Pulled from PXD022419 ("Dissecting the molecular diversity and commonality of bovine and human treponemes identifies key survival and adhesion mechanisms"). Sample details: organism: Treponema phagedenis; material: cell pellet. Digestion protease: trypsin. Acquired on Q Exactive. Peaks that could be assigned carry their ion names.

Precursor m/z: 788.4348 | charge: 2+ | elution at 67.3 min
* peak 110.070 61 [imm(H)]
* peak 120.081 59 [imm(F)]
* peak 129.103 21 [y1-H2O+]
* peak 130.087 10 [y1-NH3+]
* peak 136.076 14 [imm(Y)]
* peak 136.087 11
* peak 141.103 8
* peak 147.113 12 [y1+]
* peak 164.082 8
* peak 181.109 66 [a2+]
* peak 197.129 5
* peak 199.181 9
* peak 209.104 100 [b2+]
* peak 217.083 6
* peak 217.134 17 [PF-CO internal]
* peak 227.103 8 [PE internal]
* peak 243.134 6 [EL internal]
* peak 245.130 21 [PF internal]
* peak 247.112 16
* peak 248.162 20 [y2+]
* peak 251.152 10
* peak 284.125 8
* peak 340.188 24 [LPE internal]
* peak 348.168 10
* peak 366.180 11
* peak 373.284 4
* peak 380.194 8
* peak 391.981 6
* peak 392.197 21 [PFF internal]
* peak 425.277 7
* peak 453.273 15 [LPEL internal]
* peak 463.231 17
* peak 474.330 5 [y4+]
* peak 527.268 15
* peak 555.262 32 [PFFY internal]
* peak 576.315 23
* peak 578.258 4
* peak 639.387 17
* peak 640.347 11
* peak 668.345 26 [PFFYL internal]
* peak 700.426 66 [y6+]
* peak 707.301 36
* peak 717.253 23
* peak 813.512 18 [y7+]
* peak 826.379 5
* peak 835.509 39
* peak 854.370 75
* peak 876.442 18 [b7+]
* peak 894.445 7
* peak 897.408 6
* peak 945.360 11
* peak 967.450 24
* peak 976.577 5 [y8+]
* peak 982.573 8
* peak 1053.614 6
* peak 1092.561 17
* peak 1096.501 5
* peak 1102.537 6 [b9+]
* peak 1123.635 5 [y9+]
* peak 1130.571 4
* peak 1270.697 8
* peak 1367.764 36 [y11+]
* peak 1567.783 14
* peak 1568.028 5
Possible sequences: {"HAPFFYLPELITK": "99%"}
Modified residues: none
Calculated monoisotopic mass: 1574.8497 Da
Cleavages seen: 8 of 12
Precursor neutral mass: 1574.855 Da
Order not shown by the fragments: H1-A2, P3-F4, P8-E9
Probable second peptide in the scan: HLDPDEFLESEAFPVHEILK [z=3] - 251.15 -> b2+, 366.18 -> b3+, 373.28 -> y3+, 463.23 -> b4+, 578.26 -> b5+, 639.39 -> y5+, 707.30 -> b6+, 835.51 -> y7+, 854.37 -> b7+, 967.45 -> b8+, 982.57 -> y8+, 1053.61 -> y9+, 1096.50 -> b9+